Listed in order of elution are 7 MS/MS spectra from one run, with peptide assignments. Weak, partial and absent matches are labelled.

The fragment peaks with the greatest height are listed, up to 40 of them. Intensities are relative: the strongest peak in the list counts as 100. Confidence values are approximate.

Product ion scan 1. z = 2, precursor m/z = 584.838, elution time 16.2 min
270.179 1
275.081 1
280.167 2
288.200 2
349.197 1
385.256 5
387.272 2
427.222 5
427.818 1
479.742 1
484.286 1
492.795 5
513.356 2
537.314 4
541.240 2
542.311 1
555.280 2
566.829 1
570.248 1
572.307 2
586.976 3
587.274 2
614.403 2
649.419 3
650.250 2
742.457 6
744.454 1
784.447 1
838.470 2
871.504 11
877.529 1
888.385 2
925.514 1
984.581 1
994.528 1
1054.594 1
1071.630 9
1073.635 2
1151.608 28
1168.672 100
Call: PSLEQTKPIR (99%)
PTMs: none
Bond coverage: 8 of 9
Fragment ions: y(2) +IR 288.200 | y(3) +P 385.256 | y(4) +K 513.356 | y(5) +T 614.403 | y(6) +Q 742.457 | y(7) +E 871.504 | y(8) +L 984.581 | y(8)++ 492.795 | y(9) +S 1071.630 | b(4) 427.222 | b(5) +Q 555.280 | y(8)-NH3++ 484.286 | y(9)-NH3 1054.594 | b(3)-H2O 280.167 | a(3) 270.179 | prec 1168.672

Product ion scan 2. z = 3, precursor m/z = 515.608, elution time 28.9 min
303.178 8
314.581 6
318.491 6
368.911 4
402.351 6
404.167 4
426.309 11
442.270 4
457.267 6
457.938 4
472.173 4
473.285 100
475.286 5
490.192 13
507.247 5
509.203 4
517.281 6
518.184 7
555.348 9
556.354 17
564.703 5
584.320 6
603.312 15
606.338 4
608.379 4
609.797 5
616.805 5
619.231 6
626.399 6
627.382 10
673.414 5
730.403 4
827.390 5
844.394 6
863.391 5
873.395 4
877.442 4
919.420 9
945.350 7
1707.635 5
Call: KALLEAGDYE[Dehydrated]GLQR (25%); alternatively KALLEAGD[Dehydrated]YEGLQR (15%)
Localization is not certain.
Fragment ions for the first candidate: y(2) +QR 303.178 | y(4) +GL 473.285 | y(5) +E[Dehydrated] 584.320 | y(8) +GDY 919.420 | y(11)++ +LEA 616.805 | b(4) 426.309 | b(5) +E 555.348 | b(6) +A 626.399 | y(7)-H2O 844.394 | b(6)-H2O 608.379

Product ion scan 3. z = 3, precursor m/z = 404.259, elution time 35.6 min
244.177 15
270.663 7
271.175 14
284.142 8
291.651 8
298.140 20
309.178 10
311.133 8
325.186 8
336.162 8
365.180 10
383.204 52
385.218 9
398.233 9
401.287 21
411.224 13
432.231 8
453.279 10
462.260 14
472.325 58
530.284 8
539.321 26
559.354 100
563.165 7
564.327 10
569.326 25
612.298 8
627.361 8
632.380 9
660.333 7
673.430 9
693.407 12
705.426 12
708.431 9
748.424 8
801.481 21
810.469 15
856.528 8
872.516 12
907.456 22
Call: IKPAEISAILR (99%)
PTMs: none
Bond coverage: 6 of 10
Source protein: ATP synthase subunit alpha (atpA, A5FL34)
Fragment ions: y(3) +ILR 401.287 | y(4) +A 472.325 | y(5) +S 559.354 | y(7) +EI 801.481 | y(8) +A 872.516 | b(5) 539.321 | b(8) +ISA 810.469 | y(2)-NH3 271.175 | b(9)-H2O++ 453.279 | int. PAE 298.140 | int. PAEI 411.224

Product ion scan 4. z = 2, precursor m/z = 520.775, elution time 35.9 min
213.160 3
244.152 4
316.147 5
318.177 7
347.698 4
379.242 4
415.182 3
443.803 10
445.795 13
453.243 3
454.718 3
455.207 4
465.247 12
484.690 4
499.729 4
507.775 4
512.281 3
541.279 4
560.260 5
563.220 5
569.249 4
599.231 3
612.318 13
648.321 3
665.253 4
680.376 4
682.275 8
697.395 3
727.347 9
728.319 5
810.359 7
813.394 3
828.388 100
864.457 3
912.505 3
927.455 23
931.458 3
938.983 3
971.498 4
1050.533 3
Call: IVTDFFGNK (99%)
PTMs: none
Bond coverage: 6 of 8
Fragment ions: y(3) +GNK 318.177 | y(4) +F 465.247 | y(5) +F 612.318 | y(6) +D 727.347 | y(7) +T 828.388 | y(8) +V 927.455 | b(2) +IV 213.160

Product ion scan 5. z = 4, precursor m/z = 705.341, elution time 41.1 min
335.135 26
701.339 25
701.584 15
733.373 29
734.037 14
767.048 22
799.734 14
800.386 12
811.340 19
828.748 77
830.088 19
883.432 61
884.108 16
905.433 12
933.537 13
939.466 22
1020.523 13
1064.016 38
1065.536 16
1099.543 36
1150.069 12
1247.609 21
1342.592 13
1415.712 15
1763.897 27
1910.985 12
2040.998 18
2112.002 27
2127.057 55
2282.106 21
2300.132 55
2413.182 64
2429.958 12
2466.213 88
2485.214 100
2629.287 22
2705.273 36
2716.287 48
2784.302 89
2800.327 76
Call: NGYANTASYLYK[Carbamidomethyl]QAEEEREHFLK (25%); alternatively NGYANTASYLYKQAEEEREH[Carbamidomethyl]FLK (5%)
Localization is not certain.
Fragment ions for the first candidate: y(11) 1415.712 | y(13) +YK[Carbamidomethyl] 1763.897 | y(15)++ +YL 1020.523 | y(16) +S 2127.057 | y(16)++ 1064.016 | y(17)++ +A 1099.543 | y(17)+++ 733.373 | y(18)++ +T 1150.069 | y(18)+++ 767.048 | y(19) +N 2413.182 | y(20)+++ +A 828.748 | b(3) +NGY 335.135 | y(18)-NH3 2282.106 | y(20)-H2O 2466.213 | y(21)-H2O 2629.287

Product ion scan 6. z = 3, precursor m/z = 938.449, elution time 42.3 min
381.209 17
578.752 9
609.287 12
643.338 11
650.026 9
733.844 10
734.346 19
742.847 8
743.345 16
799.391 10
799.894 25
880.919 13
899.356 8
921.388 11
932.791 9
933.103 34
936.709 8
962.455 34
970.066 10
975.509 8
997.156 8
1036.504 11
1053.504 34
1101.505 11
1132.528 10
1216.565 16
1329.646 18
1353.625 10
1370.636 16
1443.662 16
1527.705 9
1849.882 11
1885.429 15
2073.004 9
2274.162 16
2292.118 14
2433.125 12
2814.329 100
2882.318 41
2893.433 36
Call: IADNTKPDGEDITNLYQNN[Ammonia-loss]GYLFSK (15%); alternatively IADNTKPDGEDITNLYQN[Ammonia-loss]NGYLFSK (15%); alternatively IADNTKPDGEDITNLYQ[Ammonia-loss]NNGYLFSK (5%)
Localization is not certain.
Fragment ions for the first candidate: y(3) +FSK 381.209 | y(9) 1053.504 | y(10) +Y 1216.565 | y(11) +L 1329.646 | y(12) +N 1443.662 | b(6) 643.338 | b(11)++ 578.752 | b(13) +IT 1370.636 | b(14)++ +N 742.847 | b(15)++ +L 799.391 | b(16)++ +Y 880.919 | b(22) 2433.125 | y(13)-NH3 1527.705 | b(13)-NH3 1353.625 | b(14)-H2O++ 733.844 | b(14)-NH3++ 734.346

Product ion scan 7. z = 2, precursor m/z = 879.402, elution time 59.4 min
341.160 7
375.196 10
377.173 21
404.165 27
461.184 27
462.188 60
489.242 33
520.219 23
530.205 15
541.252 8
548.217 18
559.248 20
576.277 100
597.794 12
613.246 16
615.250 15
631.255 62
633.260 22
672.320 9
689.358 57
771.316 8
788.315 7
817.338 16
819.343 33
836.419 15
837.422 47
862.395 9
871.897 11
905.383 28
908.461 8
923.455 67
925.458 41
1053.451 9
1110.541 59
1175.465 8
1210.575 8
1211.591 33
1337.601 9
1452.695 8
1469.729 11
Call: C[Pyro-carbamidomethyl]FIGSTWSFISNNNK (70%)
Fragment ions: y(3) +NNK 375.196 | y(4) +N 489.242 | y(5) +S 576.277 | y(6) +I 689.358 | y(7) +F 836.419 | y(8) +S 923.455 | y(10) +TW 1210.575 | b(3) +C[Pyro-carbamidomethyl]FI 404.165 | b(4) +G 461.184 | b(5) +S 548.217 | y(5)-NH3 559.248 | y(6)-NH3 672.320 | y(12)-NH3 1337.601 | b(5)-H2O 530.205 | b(6)-H2O 631.255 | b(7)-H2O 817.338 | a(5) 520.219

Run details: The biological source of the sample is Flavobacterium johnsoniae. Membranes pelleted by ultracentrifugation, inner membrane solubilized with N-lauroylsarcosine; FASP trypsin digestion; nanoElute2 60 min gradient, C18 25 cm column; timsTOF Pro PASEF; PEAKS label-free quantification. Enzyme: trypsin. The spectra were recorded on timsTOF Pro.